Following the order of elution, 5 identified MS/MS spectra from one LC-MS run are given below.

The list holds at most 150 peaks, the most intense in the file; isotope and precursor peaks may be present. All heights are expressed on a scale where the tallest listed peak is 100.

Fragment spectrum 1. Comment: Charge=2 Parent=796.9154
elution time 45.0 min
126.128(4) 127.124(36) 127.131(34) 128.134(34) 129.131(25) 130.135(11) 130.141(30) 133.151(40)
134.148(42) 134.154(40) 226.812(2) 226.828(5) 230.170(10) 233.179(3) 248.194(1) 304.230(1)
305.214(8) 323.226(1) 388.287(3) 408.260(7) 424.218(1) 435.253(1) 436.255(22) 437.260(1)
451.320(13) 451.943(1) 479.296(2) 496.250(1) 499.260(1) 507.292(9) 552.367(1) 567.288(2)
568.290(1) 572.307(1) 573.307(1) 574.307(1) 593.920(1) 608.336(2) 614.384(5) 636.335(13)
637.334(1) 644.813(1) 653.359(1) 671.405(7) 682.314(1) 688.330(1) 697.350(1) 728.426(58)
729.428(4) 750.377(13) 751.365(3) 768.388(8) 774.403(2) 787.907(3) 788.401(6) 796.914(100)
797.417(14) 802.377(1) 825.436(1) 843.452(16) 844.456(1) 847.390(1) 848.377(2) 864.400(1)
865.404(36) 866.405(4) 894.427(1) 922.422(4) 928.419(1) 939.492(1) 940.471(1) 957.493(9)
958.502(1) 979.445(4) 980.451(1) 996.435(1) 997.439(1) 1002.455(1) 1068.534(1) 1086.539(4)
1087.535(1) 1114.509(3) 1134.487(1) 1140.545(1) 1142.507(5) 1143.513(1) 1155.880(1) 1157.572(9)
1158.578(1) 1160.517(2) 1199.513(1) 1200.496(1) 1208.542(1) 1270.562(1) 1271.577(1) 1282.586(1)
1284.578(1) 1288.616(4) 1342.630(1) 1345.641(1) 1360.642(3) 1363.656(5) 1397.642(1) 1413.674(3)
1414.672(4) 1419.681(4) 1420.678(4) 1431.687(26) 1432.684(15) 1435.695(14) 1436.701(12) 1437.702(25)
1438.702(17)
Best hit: [TMTpro]-MAENN[Deamidated]GGYK[TMTpro], high, 99%
Elemental formula: C56[13C]14H111N13[15N]4O22S
Theoretical neutral mass: 1591.8161 Da
Explained intensity: 77%
Cleavages seen: 8 of 8
What each peak is:
451.320	y1
614.384	y2
671.405	y3
728.426	y4
843.452	y5
957.493	y6
1086.539	y7
1157.572	y8
436.255	b1
507.292	b2
636.335	b3
750.377	b4
865.404	b5
922.422	b6
979.445	b7
1142.507	b8
940.471	y6-NH3
1068.534	y7-H2O
1140.545	y8-NH3
847.390	b5-H2O
848.377	b5-NH3
408.260	a1
479.296	a2
608.336	a3
894.427	a6
1114.509	a8
787.907	precursor-H2O++
788.401	precursor-NH3++
796.914	precursor++
305.214	whole tag
126.128	reporter ion
127.124	reporter ion
127.131	reporter ion
128.134	reporter ion
129.131	reporter ion
130.135	reporter ion
130.141	reporter ion
133.151	reporter ion
134.148	reporter ion
134.154	reporter ion
437.260	b1 isotope
637.334	b3 isotope
729.428	y4 isotope
797.417	precursor++ isotope
844.456	y5 isotope
866.405	b5 isotope
958.502	y6 isotope
980.451	b7 isotope
1087.535	y7 isotope
1143.513	b8 isotope
1158.578	y8 isotope

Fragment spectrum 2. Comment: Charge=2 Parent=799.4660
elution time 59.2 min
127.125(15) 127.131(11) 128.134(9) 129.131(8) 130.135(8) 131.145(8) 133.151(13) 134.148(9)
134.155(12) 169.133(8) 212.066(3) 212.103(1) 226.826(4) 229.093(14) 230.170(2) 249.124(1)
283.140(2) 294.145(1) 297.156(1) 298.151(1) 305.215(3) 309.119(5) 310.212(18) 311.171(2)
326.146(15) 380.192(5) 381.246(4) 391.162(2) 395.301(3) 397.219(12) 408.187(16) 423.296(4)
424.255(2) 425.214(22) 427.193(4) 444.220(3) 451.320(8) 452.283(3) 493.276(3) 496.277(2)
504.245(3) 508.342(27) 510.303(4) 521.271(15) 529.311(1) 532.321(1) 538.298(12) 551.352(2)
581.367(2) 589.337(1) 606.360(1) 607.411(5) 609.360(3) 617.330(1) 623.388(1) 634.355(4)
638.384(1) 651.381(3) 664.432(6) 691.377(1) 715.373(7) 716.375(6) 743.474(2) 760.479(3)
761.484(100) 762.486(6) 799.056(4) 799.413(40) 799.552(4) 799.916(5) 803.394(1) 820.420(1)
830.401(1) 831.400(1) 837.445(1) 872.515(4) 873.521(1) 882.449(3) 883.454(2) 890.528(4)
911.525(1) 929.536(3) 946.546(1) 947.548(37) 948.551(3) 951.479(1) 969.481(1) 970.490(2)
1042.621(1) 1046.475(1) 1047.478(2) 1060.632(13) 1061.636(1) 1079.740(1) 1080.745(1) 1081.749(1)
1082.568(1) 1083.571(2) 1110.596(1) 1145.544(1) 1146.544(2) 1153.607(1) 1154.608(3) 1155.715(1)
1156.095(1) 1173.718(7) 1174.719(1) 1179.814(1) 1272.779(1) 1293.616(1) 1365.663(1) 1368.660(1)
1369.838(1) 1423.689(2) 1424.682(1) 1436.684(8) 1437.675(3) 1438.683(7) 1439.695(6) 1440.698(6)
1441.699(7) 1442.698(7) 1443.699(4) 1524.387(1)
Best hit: NNPVLIGEPGVGK[TMTpro], high, 99%
Elemental formula: C65[13C]7H121N17[15N]2O21
Theoretical neutral mass: 1596.9160 Da
Explained intensity: 69%
Cleavages seen: 11 of 12
Source protein: Chaperone protein ClpB (clpB, Q6MIV0)
What each peak is:
451.320	y1
508.342	y2
607.411	y3
664.432	y4
761.484	y5
890.528	y6
947.548	y7
1060.632	y8
1173.718	y9
1272.779	y10
1369.838	y11
229.093	b2
326.146	b3
425.214	b4
538.298	b5
651.381	b6
837.445	b8
872.515	y6-H2O
929.536	y7-H2O
1042.621	y8-H2O
1155.715	y9-H2O
212.066	b2-NH3
309.119	b3-NH3
408.187	b4-NH3
521.271	b5-NH3
634.355	b6-NH3
691.377	b7-NH3
820.420	b8-NH3
298.151	a3
397.219	a4
510.303	a5
623.388	a6
212.103	int. NP
310.212	int. PVL
311.171	int. NPV
423.296	int. PVLI
424.255	int. NPVL
609.360	int. PVLIGE
305.215	whole tag
127.125	reporter ion
127.131	reporter ion
128.134	reporter ion
129.131	reporter ion
130.135	reporter ion
131.145	reporter ion
133.151	reporter ion
134.148	reporter ion
134.155	reporter ion
762.486	y5 isotope
873.521	y6-H2O isotope
948.551	y7 isotope
1061.636	y8 isotope
1174.719	y9 isotope

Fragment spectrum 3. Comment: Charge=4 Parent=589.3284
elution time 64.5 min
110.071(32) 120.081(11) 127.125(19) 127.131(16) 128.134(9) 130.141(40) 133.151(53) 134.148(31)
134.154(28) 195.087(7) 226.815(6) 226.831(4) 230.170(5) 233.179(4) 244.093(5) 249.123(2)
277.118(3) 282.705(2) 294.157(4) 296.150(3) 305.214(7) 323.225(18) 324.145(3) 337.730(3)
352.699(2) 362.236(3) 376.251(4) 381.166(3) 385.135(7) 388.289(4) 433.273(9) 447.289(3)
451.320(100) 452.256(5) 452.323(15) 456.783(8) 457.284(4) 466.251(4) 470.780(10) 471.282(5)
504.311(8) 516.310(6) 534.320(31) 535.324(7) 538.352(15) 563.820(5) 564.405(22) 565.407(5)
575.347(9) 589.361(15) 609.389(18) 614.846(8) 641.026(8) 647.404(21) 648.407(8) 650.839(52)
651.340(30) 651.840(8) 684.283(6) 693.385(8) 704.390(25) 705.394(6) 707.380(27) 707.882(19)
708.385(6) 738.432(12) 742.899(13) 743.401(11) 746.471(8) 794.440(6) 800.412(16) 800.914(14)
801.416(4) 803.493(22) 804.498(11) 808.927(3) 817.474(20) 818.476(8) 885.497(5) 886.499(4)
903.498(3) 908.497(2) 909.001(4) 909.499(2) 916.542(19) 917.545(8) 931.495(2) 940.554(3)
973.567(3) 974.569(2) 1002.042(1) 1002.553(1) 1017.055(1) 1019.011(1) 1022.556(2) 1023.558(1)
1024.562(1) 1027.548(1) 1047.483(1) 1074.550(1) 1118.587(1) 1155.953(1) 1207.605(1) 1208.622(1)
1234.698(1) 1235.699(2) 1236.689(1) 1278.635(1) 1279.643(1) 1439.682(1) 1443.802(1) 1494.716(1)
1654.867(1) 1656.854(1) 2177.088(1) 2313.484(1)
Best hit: [TMTpro]-AAGAELVGMEDLAEQIK[TMTpro] picked at isotope +1, high, 99%
Elemental formula: C90[13C]14H175N21[15N]4O33S
Theoretical neutral mass: 2352.2856 Da
Explained intensity: 45%
Cleavages seen: 10 of 16
What each peak is:
451.320	y1
564.405	y2
282.705	y2++
376.251	b1
447.289	b2
504.311	b3
575.347	b4
704.390	b5
817.474	b6
916.542	b7
973.567	b8
803.493	y4-H2O
305.214	whole tag
127.125	reporter ion
127.131	reporter ion
128.134	reporter ion
130.141	reporter ion
133.151	reporter ion
134.148	reporter ion
134.154	reporter ion
452.323	y1 isotope
565.407	y2 isotope
705.394	b5 isotope
804.498	y4-H2O isotope
818.476	b6 isotope
917.545	b7 isotope
974.569	b8 isotope

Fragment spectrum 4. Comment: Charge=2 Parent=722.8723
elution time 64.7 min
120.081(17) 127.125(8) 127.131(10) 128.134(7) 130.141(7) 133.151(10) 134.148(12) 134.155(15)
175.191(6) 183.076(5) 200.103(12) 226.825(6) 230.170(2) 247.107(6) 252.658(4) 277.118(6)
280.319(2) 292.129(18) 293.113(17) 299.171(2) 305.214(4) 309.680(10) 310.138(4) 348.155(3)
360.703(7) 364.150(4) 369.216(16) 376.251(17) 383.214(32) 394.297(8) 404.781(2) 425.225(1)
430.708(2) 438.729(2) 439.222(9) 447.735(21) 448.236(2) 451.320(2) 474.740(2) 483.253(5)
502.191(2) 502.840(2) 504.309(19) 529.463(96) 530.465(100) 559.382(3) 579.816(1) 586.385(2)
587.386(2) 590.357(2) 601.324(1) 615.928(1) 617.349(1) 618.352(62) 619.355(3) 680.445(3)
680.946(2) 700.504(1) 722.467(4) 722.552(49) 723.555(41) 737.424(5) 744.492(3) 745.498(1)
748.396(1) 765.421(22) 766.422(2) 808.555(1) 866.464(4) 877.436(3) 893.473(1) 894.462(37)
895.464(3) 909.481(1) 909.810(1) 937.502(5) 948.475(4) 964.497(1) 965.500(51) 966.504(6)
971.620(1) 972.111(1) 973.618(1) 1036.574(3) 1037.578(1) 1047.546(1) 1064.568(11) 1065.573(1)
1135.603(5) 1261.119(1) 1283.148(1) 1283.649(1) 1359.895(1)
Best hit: [TMTpro]-AQNFEAVAQY, high, 99%
Elemental formula: C59[13C]7H98N14[15N]2O20
Theoretical neutral mass: 1443.7319 Da
Explained intensity: 45%
Cleavages seen: 8 of 9
What each peak is:
310.138	y2
376.251	b1
504.309	b2
618.352	b3
765.421	b4
894.462	b5
965.500	b6
1064.568	b7
1135.603	b8
292.129	y2-H2O
293.113	y2-NH3
364.150	y3-NH3
601.324	b3-NH3
748.396	b4-NH3
877.436	b5-NH3
948.475	b6-NH3
1047.546	b7-NH3
590.357	a3
737.424	a4
866.464	a5
937.502	a6
1036.574	a7
299.171	int. VAQ
348.155	int. FEA
120.081	F immonium
305.214	whole tag
127.125	reporter ion
127.131	reporter ion
128.134	reporter ion
130.141	reporter ion
133.151	reporter ion
134.148	reporter ion
134.155	reporter ion
619.355	b3 isotope
766.422	b4 isotope
895.464	b5 isotope
966.504	b6 isotope
1037.578	a7 isotope
1065.573	b7 isotope

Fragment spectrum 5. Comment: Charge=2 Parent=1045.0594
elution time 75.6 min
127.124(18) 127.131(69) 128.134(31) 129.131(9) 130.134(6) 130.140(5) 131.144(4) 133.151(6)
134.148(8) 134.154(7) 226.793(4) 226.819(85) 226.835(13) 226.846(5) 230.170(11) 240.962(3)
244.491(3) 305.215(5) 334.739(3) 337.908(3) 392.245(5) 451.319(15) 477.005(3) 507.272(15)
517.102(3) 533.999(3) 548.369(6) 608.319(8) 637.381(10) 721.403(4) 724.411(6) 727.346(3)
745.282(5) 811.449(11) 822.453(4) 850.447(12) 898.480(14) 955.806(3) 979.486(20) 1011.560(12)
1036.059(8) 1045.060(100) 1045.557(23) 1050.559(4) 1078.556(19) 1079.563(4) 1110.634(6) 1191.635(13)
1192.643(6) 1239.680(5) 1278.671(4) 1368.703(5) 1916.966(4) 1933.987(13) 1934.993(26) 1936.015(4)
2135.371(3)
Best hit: [TMTpro]-SDTLEEVLSSSGEK[TMTpro], high, 99%
Elemental formula: C76[13C]14H151N17[15N]4O34
Theoretical neutral mass: 2088.1083 Da
Explained intensity: 71%
Cleavages seen: 12 of 13
What each peak is:
451.319	y1
637.381	y3
724.411	y4
811.449	y5
898.480	y6
1011.560	y7
1110.634	y8
1239.680	y9
1368.703	y10
392.245	b1
507.272	b2
608.319	b3
721.403	b4
850.447	b5
979.486	b6
1078.556	b7
1191.635	b8
1278.671	b9
822.453	a5
1050.559	a7
1036.059	precursor-H2O++
1045.060	precursor++
305.215	whole tag
127.124	reporter ion
127.131	reporter ion
128.134	reporter ion
129.131	reporter ion
130.134	reporter ion
130.140	reporter ion
131.144	reporter ion
133.151	reporter ion
134.148	reporter ion
134.154	reporter ion
1045.557	precursor++ isotope
1079.563	b7 isotope
1192.643	b8 isotope

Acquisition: Proteolytic enzyme: trypsin. The mass spectrometer used for acquisition was Orbitrap Fusion Lumos.